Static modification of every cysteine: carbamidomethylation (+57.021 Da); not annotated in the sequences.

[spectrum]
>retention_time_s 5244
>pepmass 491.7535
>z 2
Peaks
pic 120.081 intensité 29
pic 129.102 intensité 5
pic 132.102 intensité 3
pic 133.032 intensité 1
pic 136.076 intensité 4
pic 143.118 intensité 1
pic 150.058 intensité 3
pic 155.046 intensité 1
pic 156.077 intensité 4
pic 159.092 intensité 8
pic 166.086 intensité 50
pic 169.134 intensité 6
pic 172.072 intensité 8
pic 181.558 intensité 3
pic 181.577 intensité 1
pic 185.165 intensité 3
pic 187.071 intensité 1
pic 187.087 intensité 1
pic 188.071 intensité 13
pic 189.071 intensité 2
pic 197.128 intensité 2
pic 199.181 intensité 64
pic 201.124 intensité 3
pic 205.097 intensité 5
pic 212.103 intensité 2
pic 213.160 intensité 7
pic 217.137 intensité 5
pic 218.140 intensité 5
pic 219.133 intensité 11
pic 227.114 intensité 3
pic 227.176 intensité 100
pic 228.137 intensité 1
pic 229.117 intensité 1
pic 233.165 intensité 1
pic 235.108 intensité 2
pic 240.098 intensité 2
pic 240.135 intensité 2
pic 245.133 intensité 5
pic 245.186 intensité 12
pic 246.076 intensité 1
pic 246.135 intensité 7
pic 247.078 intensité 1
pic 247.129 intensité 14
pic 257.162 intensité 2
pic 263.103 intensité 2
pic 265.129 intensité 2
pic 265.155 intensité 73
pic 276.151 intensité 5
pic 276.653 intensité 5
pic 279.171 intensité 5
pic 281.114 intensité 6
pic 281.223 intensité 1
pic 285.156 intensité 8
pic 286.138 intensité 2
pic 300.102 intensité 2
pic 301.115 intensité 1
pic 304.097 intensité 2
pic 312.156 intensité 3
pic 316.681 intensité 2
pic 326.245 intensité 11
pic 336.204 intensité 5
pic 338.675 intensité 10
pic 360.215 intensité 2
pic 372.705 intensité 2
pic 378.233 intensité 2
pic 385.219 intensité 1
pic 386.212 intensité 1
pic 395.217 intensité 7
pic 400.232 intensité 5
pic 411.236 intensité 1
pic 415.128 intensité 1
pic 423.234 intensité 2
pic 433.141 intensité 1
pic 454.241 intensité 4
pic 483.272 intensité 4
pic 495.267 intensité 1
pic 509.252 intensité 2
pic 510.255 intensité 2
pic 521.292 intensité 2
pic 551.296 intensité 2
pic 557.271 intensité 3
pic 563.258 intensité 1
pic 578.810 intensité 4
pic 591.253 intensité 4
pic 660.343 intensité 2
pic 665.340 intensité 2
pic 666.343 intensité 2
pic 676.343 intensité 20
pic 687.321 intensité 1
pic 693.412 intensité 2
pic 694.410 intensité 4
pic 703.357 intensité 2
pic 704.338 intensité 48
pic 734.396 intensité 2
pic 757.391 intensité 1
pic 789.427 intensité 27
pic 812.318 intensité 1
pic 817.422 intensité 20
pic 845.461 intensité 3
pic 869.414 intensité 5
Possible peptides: {"IDRDGFLF": 0.50, "LDRDGFLF": 0.50}
Observed mass: 981.492 Da
Peak assignments, assuming the first:
- 120.081: imm F
- 166.086: y1
- 201.124: a2
- 229.117: b2
- 279.171: y2
- 385.219: b3
- 557.271: b5
- 676.343: a6
- 704.338: b6
- 789.427: a7
- 817.422: b7
- 869.414: y7

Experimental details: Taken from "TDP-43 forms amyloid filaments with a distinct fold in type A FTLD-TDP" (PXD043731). Source species: Homo sapiens. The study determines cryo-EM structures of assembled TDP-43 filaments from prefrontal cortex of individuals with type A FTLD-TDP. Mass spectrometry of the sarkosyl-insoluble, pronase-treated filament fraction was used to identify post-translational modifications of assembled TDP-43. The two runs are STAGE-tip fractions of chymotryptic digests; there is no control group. Protease used: chymotrypsin. Spectra from Orbitrap Eclipse, fragmentation method HCD.